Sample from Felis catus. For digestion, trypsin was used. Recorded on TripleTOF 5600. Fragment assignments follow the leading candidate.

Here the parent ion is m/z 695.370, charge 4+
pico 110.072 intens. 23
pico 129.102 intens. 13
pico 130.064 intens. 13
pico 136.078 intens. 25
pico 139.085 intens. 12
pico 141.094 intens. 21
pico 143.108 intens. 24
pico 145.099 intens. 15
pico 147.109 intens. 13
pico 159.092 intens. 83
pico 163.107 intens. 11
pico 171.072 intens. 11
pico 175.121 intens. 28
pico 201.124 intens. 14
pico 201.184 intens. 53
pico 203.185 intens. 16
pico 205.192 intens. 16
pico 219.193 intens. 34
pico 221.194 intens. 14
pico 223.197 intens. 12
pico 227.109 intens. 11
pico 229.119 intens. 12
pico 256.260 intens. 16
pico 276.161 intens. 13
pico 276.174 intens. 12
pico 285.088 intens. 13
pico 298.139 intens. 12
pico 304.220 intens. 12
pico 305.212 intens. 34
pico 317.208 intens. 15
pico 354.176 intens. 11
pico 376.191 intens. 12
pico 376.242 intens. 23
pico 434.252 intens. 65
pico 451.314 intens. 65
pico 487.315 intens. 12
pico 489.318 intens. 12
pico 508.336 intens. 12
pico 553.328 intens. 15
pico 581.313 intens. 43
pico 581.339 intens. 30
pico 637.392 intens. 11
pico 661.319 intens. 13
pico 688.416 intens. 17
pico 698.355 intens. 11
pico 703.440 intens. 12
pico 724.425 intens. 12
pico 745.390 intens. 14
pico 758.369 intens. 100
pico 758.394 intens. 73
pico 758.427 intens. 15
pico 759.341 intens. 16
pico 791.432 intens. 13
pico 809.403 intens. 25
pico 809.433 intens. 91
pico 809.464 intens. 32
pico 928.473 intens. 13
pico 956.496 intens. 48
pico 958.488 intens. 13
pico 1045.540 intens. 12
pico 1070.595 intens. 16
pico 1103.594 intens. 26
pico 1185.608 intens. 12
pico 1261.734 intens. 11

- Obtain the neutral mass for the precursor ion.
  M = (m/z − 1.00728) × 4 = 2777.451 Da.

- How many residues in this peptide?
  Number of residues: 17.

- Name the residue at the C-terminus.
  Arginine (R)

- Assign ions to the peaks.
  * 175.121 = y1
* 276.161 = y2
* 661.319 = y5
* 758.369 = y6
* 1261.734 = y8
* 434.252 = b1
* 581.313 = b2
* 809.433 = b4
* 956.496 = b5
* 791.432 = b4-H2O
* 553.328 = a2
* 354.176 = internal PQQ
* 159.092 = imm W
* 305.212 = intact tag

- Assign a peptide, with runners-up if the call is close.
  (+304.21)-EFLDFFWDIAK(+304.21)PQQETR
Confidence in the match: 99%

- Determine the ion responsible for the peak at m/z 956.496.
  That's b5 at m/z 956.496, in other words the first 5 residues (EFLDF), charge 1+.

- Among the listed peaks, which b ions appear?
  b1, b2, b4 and b5.